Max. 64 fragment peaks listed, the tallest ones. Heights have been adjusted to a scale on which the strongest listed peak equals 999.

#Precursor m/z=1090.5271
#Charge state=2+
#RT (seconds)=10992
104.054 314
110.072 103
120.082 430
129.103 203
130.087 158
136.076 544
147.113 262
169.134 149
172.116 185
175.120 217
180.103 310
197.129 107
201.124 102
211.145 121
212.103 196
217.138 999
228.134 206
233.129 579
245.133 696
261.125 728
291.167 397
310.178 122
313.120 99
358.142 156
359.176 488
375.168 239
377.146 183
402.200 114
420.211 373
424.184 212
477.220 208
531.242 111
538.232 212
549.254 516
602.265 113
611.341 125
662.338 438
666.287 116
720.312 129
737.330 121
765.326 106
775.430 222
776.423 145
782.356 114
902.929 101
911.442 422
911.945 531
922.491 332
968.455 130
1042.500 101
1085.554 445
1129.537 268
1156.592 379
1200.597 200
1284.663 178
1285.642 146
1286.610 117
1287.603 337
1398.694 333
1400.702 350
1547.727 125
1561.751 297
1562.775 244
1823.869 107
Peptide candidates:
  MLNPYYNQAYFLLEEGSK | 99%
Intensity explained: 71%; Backbone bonds with an ion: 13 of 17; Protein match: Peroxisomal bifunctional enzyme (EHHADH, Q08426); Protein positions: 484-501; Protein's organism: Homo sapiens; Stretches of unproven order: M1-L2, P4-Y5, N7-Q8, G16-S17
Matched peaks: 217.138 a_2 | 261.125 internal PY | 245.133 b_2 | 233.129 internal PY-CO | 136.076 Y immonium | 911.945 y_15++ 13C | 549.254 y_5 | 359.176 b_3 | 1085.554 y_9 | 662.338 y_6 | 120.082 F immonium | 911.442 y_15++ | 291.167 y_3 | 1156.592 y_10 | 420.211 y_4 | 1398.694 y_12 | 922.491 y_8 | 104.054 M immonium | 1561.751 y_13 | 147.113 y_1 | 375.168 internal NPY | 775.430 y_7 | 538.232 internal NPYY | 228.134 internal LN | 129.103 y_1-H2O | 212.103 internal NP | 130.087 y_1-NH3 | 968.455 y_16++ | 737.330 internal PYYNQA | 666.287 internal PYYNQ | 782.356 b_6 | 402.200 y_4-H2O | 602.265 b_5-NH3 | 531.242 y_5-H2O | 765.326 b_6-NH3 | 902.929 y_15-NH3++

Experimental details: This sample is of Homo sapiens origin. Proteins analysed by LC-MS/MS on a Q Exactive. Experimental condition: method: Q Exactive, LC-MS/MS. Protease used: trypsin. Note that fragmentation was by HCD.